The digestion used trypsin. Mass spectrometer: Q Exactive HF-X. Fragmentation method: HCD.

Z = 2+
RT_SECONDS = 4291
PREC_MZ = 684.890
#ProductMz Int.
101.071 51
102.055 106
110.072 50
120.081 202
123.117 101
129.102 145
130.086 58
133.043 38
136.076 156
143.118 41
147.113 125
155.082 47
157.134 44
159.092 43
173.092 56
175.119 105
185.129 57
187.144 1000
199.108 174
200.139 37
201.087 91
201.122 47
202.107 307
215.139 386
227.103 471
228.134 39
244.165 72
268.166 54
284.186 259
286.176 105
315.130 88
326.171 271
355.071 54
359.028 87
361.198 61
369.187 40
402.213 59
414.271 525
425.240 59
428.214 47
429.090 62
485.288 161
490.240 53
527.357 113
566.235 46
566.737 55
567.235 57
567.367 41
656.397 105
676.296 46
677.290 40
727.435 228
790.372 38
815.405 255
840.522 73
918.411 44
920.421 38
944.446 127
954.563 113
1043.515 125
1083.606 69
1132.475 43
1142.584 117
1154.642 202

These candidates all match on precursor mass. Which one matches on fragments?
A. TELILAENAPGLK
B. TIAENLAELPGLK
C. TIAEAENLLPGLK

B

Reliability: 99%
Peak labels:
187.144: a2
414.271: y4
215.139: b2
727.435: y7
1154.642: y11
129.102: y1-18
147.113: y1
954.563: y9
527.357: y5
102.055: immonium E
286.176: b3
656.397: y6
315.130: AEN internal
840.522: y8
1083.606: y10
130.086: y1-17
268.166: b3-18
428.214: IAEN internal